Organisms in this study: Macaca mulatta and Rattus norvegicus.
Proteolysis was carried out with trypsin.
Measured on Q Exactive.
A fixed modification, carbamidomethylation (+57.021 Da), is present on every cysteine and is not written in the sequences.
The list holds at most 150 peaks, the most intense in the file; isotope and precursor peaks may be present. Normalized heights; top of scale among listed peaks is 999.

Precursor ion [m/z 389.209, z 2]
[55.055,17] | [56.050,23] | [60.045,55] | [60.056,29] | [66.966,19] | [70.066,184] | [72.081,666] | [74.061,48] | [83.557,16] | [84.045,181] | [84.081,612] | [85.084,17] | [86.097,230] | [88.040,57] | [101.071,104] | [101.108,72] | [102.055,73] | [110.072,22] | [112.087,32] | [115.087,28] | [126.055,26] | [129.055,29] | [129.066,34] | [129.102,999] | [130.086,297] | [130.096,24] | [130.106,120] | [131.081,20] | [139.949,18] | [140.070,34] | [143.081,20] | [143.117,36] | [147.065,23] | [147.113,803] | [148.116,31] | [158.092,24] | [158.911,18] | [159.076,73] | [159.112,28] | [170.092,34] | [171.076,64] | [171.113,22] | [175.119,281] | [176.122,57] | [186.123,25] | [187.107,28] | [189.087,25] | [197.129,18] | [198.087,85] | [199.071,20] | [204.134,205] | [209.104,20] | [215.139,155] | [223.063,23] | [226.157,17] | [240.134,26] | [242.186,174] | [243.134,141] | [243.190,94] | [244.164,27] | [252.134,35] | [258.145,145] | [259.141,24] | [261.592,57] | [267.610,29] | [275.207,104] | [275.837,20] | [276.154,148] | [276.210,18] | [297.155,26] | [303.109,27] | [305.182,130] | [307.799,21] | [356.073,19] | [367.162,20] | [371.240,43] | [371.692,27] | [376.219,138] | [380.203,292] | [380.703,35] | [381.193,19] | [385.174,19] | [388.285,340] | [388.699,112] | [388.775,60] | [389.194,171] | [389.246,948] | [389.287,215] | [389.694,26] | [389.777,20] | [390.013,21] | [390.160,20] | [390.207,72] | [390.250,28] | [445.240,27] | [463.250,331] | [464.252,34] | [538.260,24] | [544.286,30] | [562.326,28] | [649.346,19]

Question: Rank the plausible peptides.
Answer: QSVSATGK (secure)

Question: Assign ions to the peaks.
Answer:
* 129.102 = y(1)-H2O
* 147.113 = y(1)
* 72.081 = immonium V
* 84.081 = immonium K-NH3
* 463.250 = y(5)
* 130.086 = y(1)-NH3
* 380.203 = precursor-H2O²⁺
* 204.134 = y(2)
* 84.045 = immonium Q-NH3
* 258.145 = int. VSA
* 376.219 = y(4)
* 305.182 = y(3)
* 130.106 = y(1)-H2O iso1
* 101.071 = a(1)
* 198.087 = b(2)-H2O
* 101.108 = immonium K
* 60.045 = immonium S
* 74.061 = immonium T
* 380.703 = precursor-H2O²⁺ iso1
* 464.252 = y(5) iso1
* 148.116 = y(1) iso1
* 187.107 = y(2)-NH3
* 445.240 = y(5)-H2O
* 240.134 = int. VSA-H2O
* 297.155 = b(3)-H2O
* 186.123 = y(2)-H2O
* 199.071 = b(2)-NH3
* 385.174 = b(4)-NH3
* 649.346 = y(7)
* 85.084 = immonium K-NH3 iso1

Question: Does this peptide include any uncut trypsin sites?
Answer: No missed cleavages.

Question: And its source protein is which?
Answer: BTB/POZ domain-containing protein 8 (C1H1orf146, A0A5F8A6B3, Macaca mulatta), residues 1699 to 1706 (not unique: other genes encoding it, 2).